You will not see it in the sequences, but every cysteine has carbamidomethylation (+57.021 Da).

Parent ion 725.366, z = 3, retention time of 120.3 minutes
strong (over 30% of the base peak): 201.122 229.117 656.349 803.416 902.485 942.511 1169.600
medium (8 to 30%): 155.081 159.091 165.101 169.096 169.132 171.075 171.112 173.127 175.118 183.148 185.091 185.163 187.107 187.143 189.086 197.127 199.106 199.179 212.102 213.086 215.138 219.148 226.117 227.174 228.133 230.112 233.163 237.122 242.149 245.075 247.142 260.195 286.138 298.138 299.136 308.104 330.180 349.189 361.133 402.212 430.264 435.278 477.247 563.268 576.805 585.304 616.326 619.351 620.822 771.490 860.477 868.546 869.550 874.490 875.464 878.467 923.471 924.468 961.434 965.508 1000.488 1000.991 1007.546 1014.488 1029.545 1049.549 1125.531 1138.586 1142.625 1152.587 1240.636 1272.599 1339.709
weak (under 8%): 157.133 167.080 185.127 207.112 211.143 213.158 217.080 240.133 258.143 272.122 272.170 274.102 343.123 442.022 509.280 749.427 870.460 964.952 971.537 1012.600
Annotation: {"b7++": 402.212, "y4": 430.264, "b5": 509.280, "y9++": 563.268, "b6": 656.349, "y6": 749.427, "b7": 803.416, "a8": 874.490, "y7": 878.467, "b8": 902.485, "b16++": 964.952, "y8": 965.508, "y17-H2O++": 1000.488, "y17-H2O++ isotope": 1000.991, "b17++": 1014.488, "b9": 1049.549, "y9": 1125.531, "y10": 1272.599}
Likeliest peptide: RPPSAFFVFCSEYRPSVK (prob. 0.99)
Modifications: only the fixed ones | Calculated monoisotopic mass: 2173.0779 Da | Explained intensity: 22% | Bond coverage: 11 of 17 | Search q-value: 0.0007 | Protein: High mobility group protein B2 (hmgb2b, A0A671UKL0) | Protein positions: 99-116

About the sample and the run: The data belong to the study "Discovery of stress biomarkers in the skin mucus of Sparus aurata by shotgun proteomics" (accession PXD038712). organism=Sparus aurata. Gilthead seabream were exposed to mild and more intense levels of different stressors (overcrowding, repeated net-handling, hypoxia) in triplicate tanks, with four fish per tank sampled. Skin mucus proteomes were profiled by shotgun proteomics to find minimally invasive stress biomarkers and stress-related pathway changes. Recorded for this sample: material: skin mucus; treatment: hypoxia. The sample was digested using trypsin. For these measurements the instrument was Q Exactive.